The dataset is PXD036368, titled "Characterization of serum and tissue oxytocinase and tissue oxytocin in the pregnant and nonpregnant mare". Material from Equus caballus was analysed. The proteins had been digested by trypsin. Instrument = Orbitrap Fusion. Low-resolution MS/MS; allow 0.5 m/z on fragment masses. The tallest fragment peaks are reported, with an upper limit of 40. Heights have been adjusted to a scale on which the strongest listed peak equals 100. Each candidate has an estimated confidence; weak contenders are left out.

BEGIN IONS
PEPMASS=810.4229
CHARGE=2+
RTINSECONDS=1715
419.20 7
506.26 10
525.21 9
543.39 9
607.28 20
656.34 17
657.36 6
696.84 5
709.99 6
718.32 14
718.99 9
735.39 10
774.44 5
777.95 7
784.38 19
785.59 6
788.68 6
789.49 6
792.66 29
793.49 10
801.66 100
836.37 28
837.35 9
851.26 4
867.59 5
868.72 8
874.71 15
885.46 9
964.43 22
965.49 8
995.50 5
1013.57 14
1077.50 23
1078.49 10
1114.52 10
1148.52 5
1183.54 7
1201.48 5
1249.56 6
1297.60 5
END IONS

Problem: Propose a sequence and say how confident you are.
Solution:
  AIWTALQTQTSNSAK	0.99

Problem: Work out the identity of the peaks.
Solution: 419.20 y4, 506.26 y5, 525.21 b5-H2O, 543.39 b5, 607.28 y6, 656.34 b6, 657.36 b6 13C, 718.32 y7-NH3 or y13^2, 735.39 y7, 784.38 b7, 801.66 precursor-H2O^2, 836.37 y8, 837.35 y8 13C, 867.59 b8-H2O, 885.46 b8, 964.43 y9, 965.49 y9 13C, 995.50 b9-H2O, 1013.57 b9, 1077.50 y10, 1078.49 y10 13C, 1114.52 b10, 1148.52 y11, 1183.54 b11-H2O, 1201.48 b11, 1249.56 y12, 1297.60 b12-H2O